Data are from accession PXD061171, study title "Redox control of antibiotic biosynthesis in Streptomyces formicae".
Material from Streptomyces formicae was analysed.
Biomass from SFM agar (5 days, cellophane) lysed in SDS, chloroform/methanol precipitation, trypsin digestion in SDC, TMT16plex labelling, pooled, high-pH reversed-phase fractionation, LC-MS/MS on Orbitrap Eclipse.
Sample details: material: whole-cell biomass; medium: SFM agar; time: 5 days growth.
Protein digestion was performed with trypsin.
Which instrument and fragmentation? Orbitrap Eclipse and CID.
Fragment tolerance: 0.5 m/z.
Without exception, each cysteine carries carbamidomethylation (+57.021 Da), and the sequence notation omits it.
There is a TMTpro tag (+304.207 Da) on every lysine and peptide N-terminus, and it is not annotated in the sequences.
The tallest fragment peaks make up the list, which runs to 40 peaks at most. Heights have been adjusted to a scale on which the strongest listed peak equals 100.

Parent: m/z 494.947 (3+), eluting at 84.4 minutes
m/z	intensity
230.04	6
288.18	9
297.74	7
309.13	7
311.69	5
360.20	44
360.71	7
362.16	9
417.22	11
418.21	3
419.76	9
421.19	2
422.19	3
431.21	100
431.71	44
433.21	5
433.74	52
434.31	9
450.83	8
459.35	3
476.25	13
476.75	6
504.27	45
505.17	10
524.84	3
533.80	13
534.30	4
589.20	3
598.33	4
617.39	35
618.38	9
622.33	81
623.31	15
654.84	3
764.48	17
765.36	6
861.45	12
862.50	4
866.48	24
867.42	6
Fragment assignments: 288.18 y2; 417.22 y3; 504.27 y4; 617.39 y5; 309.13 y5++; 764.48 y6; 861.45 y7; 431.71 y7++; 362.16 b1; 459.35 b2; 622.33 b3; 360.20 b4++; 866.48 b5; 433.74 b5++; 533.80 b7++; 598.33 b8++; 654.84 b9++; 422.19 y7-H2O++; 524.84 b7-H2O++; 418.21 y3 iso1; 505.17 y4 iso1; 618.38 y5 iso1; 623.31 b3 iso1; 765.36 y6 iso1; 862.50 y7 iso1; 867.42 b5 iso1
ID: GPYPFISELR
Confidence: almost certain
Modifications: only the fixed ones; Bond coverage: 9 of 9; From protein: DUF676 domain-containing protein (KY5_3666, A0A291QB45); Position in protein: 90-99; Taxon: Streptomyces formicae; Residues the ladder does not order: none